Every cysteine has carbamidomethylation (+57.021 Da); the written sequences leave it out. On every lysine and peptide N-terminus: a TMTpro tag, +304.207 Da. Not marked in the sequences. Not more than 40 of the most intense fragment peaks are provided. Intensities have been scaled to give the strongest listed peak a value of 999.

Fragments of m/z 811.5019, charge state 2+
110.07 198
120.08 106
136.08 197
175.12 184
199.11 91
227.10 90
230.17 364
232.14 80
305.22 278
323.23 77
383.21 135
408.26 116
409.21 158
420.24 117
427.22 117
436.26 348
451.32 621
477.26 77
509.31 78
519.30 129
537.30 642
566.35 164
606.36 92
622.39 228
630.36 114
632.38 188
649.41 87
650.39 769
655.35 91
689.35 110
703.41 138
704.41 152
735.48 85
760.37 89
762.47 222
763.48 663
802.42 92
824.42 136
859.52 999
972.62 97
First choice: MTILPPVDK
Confidence in the match: almost certain
Precursor mass error: +7.5 ppm
Matched intensity: 66%
Cleavages seen: 7 of 8
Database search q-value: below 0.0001
Source protein: Alanine aminotransferase 2 (Gpt2, Q8BGT5)
Position in protein: 494-502
Organism: Mus musculus
Measured neutral mass: 1620.989 Da
Peaks accounted for:
859.52: y5
650.39: b3
763.48: b4
537.30: b2
451.32: y1
436.26: b1
305.22: whole tag
622.39: a3
762.47: y4
632.38: b3-H2O
566.35: y2
409.21: internal PPVD
519.30: b2-H2O
408.26: a1
972.62: y6
735.48: a4
509.31: a2

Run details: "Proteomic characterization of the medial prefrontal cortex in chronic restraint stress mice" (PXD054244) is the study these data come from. The sample was prepared from Mus musculus. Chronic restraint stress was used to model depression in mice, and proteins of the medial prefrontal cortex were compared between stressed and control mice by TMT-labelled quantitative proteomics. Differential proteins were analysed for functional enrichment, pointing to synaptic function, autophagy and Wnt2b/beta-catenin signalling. The sample: material: medial prefrontal cortex. The proteins had been digested by trypsin. These spectra were measured on Orbitrap Fusion Lumos.